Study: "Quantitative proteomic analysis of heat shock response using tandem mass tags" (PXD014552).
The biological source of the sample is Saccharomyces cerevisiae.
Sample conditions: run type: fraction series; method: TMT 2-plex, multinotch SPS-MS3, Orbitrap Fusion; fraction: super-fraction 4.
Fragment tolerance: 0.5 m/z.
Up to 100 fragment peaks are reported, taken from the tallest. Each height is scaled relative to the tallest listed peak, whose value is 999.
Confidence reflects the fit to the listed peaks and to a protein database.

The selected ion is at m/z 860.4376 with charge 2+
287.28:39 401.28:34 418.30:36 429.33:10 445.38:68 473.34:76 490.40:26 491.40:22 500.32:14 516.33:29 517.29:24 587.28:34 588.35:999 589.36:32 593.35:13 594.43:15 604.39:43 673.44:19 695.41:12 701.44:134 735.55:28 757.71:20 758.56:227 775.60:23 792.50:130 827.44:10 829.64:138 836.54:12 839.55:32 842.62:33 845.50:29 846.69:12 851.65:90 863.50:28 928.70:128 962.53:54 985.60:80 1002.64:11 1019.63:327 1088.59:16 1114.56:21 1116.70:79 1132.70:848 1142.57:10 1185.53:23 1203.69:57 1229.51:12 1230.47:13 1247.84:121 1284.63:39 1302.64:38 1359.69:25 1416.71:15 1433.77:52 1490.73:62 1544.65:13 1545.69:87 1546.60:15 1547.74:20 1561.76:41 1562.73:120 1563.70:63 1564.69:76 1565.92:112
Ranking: not identified
Observed mass: 1718.861 Da